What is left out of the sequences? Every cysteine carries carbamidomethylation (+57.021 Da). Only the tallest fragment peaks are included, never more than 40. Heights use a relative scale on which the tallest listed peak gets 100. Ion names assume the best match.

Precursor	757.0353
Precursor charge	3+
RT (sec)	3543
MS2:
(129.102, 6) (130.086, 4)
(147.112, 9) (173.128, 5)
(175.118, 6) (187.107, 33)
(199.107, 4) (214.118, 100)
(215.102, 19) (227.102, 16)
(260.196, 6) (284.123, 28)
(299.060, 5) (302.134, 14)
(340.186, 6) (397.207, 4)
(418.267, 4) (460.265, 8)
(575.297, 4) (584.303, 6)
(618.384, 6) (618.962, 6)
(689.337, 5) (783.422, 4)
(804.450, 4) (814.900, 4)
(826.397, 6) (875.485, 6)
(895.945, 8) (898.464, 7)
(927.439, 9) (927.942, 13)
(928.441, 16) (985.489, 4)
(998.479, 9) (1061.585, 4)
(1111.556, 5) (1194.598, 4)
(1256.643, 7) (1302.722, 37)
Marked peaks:
175.118 y1 +R
460.265 y3 +WV
575.297 y4 +D
689.337 y5 +N
826.397 y6 +H
927.439 y7 +T
998.479 y8 +A
1111.556 y9 +L
814.900 y13++
927.942 y15++ +PE
215.102 b2 +DV
302.134 b3 +S
1194.598 y10-CH4SO
895.945 y15-CH4SO++
284.123 b3-H2O
397.207 b4-H2O
187.107 a2
340.186 internal-LPE
928.441 y15++ 13C
Plausible peptides:
* DVSLPEIEQM[Oxidation]LATHNDWVR, 99%
Formula: C98H153N27O33S
Monoisotopic mass: 2268.0845 Da
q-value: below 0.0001
Neutral mass: 2268.084 Da

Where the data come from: Protease for the digest: trypsin. Acquired on Q Exactive with HCD.